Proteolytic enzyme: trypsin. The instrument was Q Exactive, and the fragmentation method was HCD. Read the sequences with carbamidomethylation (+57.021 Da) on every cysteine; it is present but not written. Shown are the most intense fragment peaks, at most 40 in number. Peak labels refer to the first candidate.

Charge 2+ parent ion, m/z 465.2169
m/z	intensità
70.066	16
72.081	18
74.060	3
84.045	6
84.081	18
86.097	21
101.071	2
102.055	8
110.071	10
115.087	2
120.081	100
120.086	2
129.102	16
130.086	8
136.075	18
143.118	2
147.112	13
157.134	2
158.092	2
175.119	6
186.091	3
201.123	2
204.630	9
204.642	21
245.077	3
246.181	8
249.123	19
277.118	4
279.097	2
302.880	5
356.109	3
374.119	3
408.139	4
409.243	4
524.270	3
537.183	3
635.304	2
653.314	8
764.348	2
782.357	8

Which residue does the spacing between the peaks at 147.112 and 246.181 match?
The interval measures 99.069 and matches valine (V), residue mass 99.068.

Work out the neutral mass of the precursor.
Take the m/z, subtract 1.00728, multiply what remains by 2, and you get 928.419 Da.

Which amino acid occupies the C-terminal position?
It is lysine (K).

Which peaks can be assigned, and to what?
V immonium at 72.081, E-18 immonium at 84.045, K-17 immonium at 84.081, E immonium at 102.055, F immonium at 120.081, y1-18 at 129.102, y1-17 at 130.086, Y immonium at 136.075, y1 at 147.112, internal ED at 245.077, y2 at 246.181, a2 at 249.123, b2 at 277.118, internal DY at 279.097, internal EED-18 at 356.109, internal EED at 374.119, internal EDY at 408.139, y3 at 409.243, y4 at 524.270, internal EEDY at 537.183, y5-18 at 635.304, y5 at 653.314, y6-18 at 764.348, y6 at 782.357

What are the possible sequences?
#1 FEEDYVK | almost certain

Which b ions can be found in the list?
b2.

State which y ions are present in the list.
y1, y2, y3, y4, y5 and y6.

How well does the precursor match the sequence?
By calculation the m/z is 465.2162, which means an error of +1.5 ppm.

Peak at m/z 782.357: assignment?
Ion: y6. m/z: 782.357. Corresponds to the last 6 residues (EEDYVK), charge 1+.